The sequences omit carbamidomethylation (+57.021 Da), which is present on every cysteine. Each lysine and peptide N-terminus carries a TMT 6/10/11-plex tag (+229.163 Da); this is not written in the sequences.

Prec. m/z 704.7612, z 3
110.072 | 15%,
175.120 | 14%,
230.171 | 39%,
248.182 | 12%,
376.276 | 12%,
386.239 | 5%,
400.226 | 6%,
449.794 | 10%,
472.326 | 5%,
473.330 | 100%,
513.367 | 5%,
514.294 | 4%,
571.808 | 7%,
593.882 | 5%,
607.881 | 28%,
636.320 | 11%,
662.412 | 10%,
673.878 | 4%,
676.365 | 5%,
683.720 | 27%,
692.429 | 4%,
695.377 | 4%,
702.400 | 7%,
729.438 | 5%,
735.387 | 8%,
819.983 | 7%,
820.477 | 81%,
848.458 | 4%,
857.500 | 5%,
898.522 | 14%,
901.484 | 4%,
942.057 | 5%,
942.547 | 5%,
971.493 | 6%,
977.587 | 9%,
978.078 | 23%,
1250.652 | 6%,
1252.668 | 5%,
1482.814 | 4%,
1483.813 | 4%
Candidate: GLLSEQKPVGGDPK (firm, 99%)
PTMs: only the fixed ones
Intensity explained: 56%
Bond coverage: 7 of 13
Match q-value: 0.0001
Stretches of unproven order: G1-L3, S4-E5, P8-V9, G10-D12
Assigned peaks: y1+ 376.276, y2+ 473.330, y5+ 702.400, y7+ 898.522, y9++ 692.429, b3+ 513.367, b5+ 729.438, b6+ 857.500, b7++ 607.881, b12++ 820.477, tag ion 230.171

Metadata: Source species: Rattus norvegicus. Sample details: material: adenohypophysis; multiplexed conditions: negative control and GnRH (gonadorelin) treated. Digestion of the proteins employed trypsin. Peptides were fragmented with HCD and the spectra were recorded on Q Exactive HF.